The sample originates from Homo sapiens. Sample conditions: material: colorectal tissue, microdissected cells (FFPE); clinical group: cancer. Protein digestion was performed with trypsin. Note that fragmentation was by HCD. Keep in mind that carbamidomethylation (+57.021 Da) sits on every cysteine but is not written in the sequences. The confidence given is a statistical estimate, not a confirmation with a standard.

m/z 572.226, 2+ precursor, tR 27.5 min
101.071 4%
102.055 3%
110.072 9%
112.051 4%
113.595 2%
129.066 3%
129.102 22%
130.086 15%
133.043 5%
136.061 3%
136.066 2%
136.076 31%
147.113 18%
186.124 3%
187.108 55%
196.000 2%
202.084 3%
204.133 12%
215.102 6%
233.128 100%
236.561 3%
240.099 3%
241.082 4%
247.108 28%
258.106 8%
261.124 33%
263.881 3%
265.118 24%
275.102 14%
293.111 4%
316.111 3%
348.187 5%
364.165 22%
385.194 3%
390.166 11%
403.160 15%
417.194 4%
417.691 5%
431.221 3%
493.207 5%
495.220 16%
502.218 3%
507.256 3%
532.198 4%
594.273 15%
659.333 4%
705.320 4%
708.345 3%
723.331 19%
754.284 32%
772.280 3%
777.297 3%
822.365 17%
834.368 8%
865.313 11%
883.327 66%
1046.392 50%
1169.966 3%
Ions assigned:
y1 +K 147.113
y2 +G 204.133
y3 +C 364.165
y4 +E 493.207
y4²⁺ 247.108
y6 +CT 754.284
y7 +E 883.327
y8 +Y 1046.392
b2 +PY 261.124
b3 +E 390.166
y1-H2O 129.102
y1-NH3 130.086
y2-H2O 186.124
y2-NH3 187.108
y7-H2O 865.313
a2 233.128
int YE-CO 265.118
int YE-H2O 275.102
int YE 293.111
Imm-E 102.055
Imm-C(cam) 133.043
Imm-Y 136.076
Potential peptides:
#1 PYECTECGK: confident
Intensity explained: 74%; Cleavages seen: 7 of 8; Precursor neutral mass: 1142.437 Da; Residues the ladder does not order: C4-T5